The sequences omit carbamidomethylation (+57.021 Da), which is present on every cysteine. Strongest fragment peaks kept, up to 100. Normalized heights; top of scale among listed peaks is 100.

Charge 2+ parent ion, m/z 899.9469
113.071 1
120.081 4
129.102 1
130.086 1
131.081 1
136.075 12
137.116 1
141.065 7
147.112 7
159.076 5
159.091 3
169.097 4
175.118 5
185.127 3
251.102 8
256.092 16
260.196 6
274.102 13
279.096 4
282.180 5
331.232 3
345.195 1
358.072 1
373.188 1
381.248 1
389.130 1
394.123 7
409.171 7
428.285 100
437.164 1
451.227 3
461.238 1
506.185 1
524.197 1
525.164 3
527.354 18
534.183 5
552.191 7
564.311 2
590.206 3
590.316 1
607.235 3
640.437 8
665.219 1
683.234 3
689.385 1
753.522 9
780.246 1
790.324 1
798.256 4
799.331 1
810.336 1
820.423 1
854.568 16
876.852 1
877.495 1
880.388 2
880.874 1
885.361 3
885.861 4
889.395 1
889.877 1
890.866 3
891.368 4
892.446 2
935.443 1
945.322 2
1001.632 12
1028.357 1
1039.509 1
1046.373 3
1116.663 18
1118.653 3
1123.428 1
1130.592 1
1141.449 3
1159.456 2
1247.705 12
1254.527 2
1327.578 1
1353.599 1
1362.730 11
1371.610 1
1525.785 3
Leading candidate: GTDYDMDFTLLVPALK
Posterior probability: 99%
Alternatives: none close
Modifications: none
Explained intensity: 84%
Protein: Nucleotidyltransferase MB21D2 (MB21D2, Q8IYB1)
Protein's organism: Homo sapiens
Residues whose order the peaks leave open: G1-T2
Annotation: 120.08 is Imm-F | 129.10 is y1-H2O | 130.09 is y1-NH3 | 131.08 is a2 | 136.08 is Imm-Y | 141.07 is b2-H2O | 147.11 is y1 | 159.08 is b2 | 169.10 is int PA | 185.13 is int AL | 251.10 is int DY-CO | 256.09 is b3-H2O | 260.20 is y2 | 274.10 is b3 | 279.10 is int DY | 282.18 is int PAL | 331.23 is y3 | 381.25 is int LVPA | 394.12 is int DYD | 409.17 is a4 | 428.29 is y4 | 437.16 is b4 | 524.20 is a5 | 525.16 is int DYDM | 527.35 is y5 | 534.18 is b5-H2O | 552.19 is b5 | 640.44 is y6 | 665.22 is b6-H2O | 683.23 is b6 | 753.52 is y7 | 780.25 is b7-H2O | 798.26 is b7 | 854.57 is y8 | 945.32 is b8 | 1001.63 is y9 | 1028.36 is b9-H2O | 1046.37 is b9 | 1116.66 is y10 | 1141.45 is b10-H2O | 1159.46 is b10 | 1247.71 is y11 | 1254.53 is b11-H2O | 1353.60 is b12-H2O | 1362.73 is y12 | 1371.61 is b12 | 1525.79 is y13

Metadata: Taxon: Homo sapiens. Recorded for this sample: material: cells; strain: 143B.TK- and its rho0 derivative (mixed); method: SILAC labelling, Q Exactive; silac mix: rho0 cells versus parental 143B.TK- cells; fraction: pH 6. Enzymatic digestion was performed using trypsin. Fragmented using HCD.